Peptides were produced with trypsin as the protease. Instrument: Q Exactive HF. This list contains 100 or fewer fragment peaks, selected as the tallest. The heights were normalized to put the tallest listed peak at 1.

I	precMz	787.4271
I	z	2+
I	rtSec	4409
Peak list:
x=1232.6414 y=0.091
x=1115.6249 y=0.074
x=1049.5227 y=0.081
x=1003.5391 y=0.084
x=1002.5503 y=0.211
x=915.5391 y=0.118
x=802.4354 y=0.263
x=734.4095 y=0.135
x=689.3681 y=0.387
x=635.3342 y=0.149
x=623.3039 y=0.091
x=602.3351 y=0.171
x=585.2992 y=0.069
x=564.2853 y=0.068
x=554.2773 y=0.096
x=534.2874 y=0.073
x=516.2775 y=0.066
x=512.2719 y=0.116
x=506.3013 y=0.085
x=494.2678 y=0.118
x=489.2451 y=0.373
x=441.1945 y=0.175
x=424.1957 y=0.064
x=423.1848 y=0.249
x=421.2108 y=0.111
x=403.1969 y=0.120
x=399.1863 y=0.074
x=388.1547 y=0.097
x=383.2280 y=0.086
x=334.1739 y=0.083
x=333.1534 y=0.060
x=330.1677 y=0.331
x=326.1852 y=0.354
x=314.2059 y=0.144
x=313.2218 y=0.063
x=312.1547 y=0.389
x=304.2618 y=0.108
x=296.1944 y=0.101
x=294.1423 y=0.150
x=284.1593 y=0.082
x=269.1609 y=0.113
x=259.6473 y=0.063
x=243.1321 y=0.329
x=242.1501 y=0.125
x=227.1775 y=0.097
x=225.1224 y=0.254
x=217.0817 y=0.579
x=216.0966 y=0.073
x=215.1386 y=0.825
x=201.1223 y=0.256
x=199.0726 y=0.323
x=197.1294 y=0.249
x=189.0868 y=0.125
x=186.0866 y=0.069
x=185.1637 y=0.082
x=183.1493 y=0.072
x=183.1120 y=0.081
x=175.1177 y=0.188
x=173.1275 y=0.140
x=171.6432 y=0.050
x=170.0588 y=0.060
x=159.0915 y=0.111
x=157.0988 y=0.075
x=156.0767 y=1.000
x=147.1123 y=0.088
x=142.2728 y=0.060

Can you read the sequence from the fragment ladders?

The precursor ion (m/z 787.4271, charge 2+) has a neutral mass of 1572.840 Da.

y fragments, read from the C-terminus, starting with one water and one proton (19.018):
y1 156.0767: +137.0589 = H
y2 269.1609: +113.0842 = L/I
y3 326.1852: +57.0243 = G
y4 489.2451: +163.0599 = Y
y5 602.3351: +113.0900 = L/I
y6 689.3681: +87.0330 = S
y7 802.4354: +113.0673 = L/I
y8 915.5391: +113.1037 = L/I
End of the y ladder to MH+: 658.31 = unidentified residues

b series (read from the N-terminus; start 1.007, a proton):
b2 243.1321: +242.1248 = a gap, perhaps E + L/I, or K + N
b3 330.1677: +87.0356 = S

Across the two ladders, b 330.1677 to the complement of y 915.5391: 329.15 = unidentified residues

These singly charged ions give only part of the sequence: <242.1248>S<329.15>LLSLYGLH. I and L are not distinguished.

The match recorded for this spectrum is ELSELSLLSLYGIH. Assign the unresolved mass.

242.1248 = EL (calculated 242.127)
329.15 = ELS (calculated 329.159)
Calculated mass 1572.840 Da; observed 1572.840 Da.

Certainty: secure
Fragment ions: 156.0767 is y1; 269.1609 is y2; 326.1852 is y3; 489.2451 is y4; 602.3351 is y5; 689.3681 is y6; 802.4354 is y7; 915.5391 is y8; 1002.5503 is y9; 1115.6249 is y10; 243.1321 is b2; 330.1677 is b3; 225.1224 is b2-18; 312.1547 is b3-18; 441.1945 is b4-18; 554.2773 is b5-18; 215.1386 is a2; 173.1275 is int. LS-28; 183.1120 is int. LS-18; 189.0868 is int. SE-28; 199.0726 is int. SE-18; 201.1223 is int. LS; 217.0817 is int. SE; 227.1775 is int. LL; 296.1944 is int. LSL-18; 314.2059 is int. LSL; 334.1739 is int. LYG; 421.2108 is int. SLYG